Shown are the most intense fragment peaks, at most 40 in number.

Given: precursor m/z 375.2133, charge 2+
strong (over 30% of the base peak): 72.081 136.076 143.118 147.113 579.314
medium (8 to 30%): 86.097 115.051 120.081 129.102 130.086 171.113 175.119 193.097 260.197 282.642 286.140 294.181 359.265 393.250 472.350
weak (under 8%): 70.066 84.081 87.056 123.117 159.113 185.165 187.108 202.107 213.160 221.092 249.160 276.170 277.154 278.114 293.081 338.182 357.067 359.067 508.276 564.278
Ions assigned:
| m/z | ion |
|---|---|
| 147.113 | y_1 +K |
| 294.181 | y_2 +F |
| 393.250 | y_3 +V |
| 508.276 | y_4 +D |
| 579.314 | y_5 +A |
| 171.113 | b_2 +AV |
| 129.102 | y_1-H2O |
| 130.086 | y_1-NH3 |
| 276.170 | y_2-H2O |
| 277.154 | y_2-NH3 |
| 143.118 | a_2 |
| 286.140 | internal VAD |
| 72.081 | V immonium |
| 84.081 | K-NH3 immonium |
| 120.081 | F immonium |
First choice: AVADVFK (0.99)
Chemical formula: C35H56N8O10; Intensity explained: 61%; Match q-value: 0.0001; From protein: 38 kDa ribosome-associated protein (38, D8LDG3)

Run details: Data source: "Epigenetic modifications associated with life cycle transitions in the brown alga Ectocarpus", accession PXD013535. Material from Ectocarpus siliculosus was analysed. The sample: strain: Ec32; material: histones from isolated nuclei; extract: acid-extracted histones, SDS-PAGE gel band, protease digest. The proteins underwent trypsin digestion. Fragmentation: HCD; instrument: Q Exactive HF-X.